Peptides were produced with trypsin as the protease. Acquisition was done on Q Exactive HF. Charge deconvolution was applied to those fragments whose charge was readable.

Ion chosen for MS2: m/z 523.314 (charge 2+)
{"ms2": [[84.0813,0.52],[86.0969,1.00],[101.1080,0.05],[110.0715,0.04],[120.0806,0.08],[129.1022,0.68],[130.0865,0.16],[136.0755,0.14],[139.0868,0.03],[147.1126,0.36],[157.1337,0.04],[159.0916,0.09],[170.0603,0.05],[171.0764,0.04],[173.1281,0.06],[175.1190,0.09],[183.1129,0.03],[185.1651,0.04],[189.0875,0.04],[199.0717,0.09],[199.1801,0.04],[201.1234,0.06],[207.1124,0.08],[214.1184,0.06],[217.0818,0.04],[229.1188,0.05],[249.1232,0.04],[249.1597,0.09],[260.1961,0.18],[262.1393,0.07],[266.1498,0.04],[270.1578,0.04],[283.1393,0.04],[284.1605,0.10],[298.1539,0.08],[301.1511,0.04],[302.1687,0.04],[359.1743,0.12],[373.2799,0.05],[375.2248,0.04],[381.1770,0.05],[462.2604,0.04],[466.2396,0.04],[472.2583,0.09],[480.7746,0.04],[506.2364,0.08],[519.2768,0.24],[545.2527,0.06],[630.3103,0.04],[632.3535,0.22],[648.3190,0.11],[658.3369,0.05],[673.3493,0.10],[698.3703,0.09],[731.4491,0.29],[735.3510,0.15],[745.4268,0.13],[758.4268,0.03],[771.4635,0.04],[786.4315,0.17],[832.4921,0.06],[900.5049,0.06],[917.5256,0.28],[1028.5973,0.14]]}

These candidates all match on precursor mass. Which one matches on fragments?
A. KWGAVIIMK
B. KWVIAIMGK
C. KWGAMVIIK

Best fit: C
Matched fragment ions of the b and y series: 3 for A, 3 for B and 7 for C.

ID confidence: very strong
Peak annotations: 86.0969 [immonium L/I]; 129.1022 [y1-H2O]; 84.0813 [immonium K-NH3]; 147.1126 [y1]; 731.4491 [y7]; 917.5256 [y8]; 260.1961 [y2]; 786.4315 [b7]; 130.0865 [y1-NH3]; 359.1743 [int GAMV]; 673.3493 [b6]; 159.0916 [immonium W]; 298.1539 [b2-NH3]; 900.5049 [y8-NH3]; 373.2799 [y3]; 101.1080 [a1]